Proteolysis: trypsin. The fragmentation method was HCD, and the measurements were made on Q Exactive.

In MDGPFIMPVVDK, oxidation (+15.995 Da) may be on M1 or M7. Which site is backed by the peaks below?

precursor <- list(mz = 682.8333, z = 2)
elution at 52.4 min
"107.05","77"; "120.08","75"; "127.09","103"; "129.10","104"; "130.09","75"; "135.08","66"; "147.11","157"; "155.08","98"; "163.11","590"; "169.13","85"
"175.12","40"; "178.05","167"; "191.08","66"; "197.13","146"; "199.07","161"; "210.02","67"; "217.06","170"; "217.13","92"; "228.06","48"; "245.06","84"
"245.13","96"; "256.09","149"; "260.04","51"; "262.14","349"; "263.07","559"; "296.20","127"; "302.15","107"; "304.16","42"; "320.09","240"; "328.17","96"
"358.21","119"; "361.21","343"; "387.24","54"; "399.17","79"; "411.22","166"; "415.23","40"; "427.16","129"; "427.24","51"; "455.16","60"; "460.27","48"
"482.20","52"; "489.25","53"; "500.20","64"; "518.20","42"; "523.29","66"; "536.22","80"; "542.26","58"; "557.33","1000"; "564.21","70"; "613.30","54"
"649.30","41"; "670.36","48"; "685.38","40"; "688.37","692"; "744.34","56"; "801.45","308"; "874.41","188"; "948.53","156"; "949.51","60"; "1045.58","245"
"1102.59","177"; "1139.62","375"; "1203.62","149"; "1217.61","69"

The evidence from b2 at 263.07, y6 at 688.37 and y7 at 801.45 fits M1 and not M7. The residue carrying it is M1: M(ox)DGPFIMPVVDK.

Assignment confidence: confident
Annotated peaks: 120.08 -> immonium F, 127.09 -> GP-CO internal, 129.10 -> y1-H2O, 130.09 -> y1-NH3, 147.11 -> y1, 155.08 -> GP internal, 169.13 -> PV-CO internal, 197.13 -> PV internal, 199.07 -> b2-CH4SO, 217.13 -> IM-CO internal, 245.06 -> b2-H2O, 245.13 -> IM internal, 256.09 -> b3-CH4SO, 262.14 -> y2, 263.07 -> b2, 296.20 -> PVV internal, 302.15 -> GPF internal, 320.09 -> b3, 328.17 -> MPV internal, 358.21 -> PFI internal, 361.21 -> y3, 411.22 -> PVVD internal, 415.23 -> GPFI internal, 427.24 -> MPVV internal, 460.27 -> y4, 489.25 -> PFIM internal, 523.29 -> y9 2+, 536.22 -> a5, 557.33 -> y5, 564.21 -> b5, 613.30 -> b6-CH4SO, 670.36 -> y6-H2O, 685.38 -> PFIMPV internal, 688.37 -> y6, 744.34 -> b7-CH4SO, 801.45 -> y7, 948.53 -> y8, 1045.58 -> y9, 1102.59 -> y10, 1217.61 -> y11